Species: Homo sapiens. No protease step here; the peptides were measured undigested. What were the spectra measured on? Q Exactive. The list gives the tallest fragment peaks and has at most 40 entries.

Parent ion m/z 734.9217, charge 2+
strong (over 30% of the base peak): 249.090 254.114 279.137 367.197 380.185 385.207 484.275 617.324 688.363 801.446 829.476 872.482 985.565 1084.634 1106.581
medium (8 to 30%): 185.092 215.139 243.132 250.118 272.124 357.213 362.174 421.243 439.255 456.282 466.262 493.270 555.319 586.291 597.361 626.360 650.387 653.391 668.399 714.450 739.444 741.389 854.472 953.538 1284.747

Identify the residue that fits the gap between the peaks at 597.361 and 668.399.
A gap of 71.038 fits alanine (A), residue mass 71.037.

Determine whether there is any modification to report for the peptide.
No reportable modification.

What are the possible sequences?
SPSIVIALAGNKADL
Confidence: 99%
Also possible: -

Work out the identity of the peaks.
617.32 is y6; 688.36 is y7; 801.45 is y8; 872.48 is y9; 985.57 is y10; 1084.63 is y11; 1284.75 is y13; 185.09 is b2; 272.12 is b3; 385.21 is b4; 484.28 is b5; 597.36 is b6; 668.40 is b7; 854.47 is y9-H2O; 254.11 is b3-H2O; 367.20 is b4-H2O; 466.26 is b5-H2O; 650.39 is b7-H2O; 357.21 is a4; 456.28 is a5

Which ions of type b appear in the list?
b2, b3, b4, b5, b6 and b7.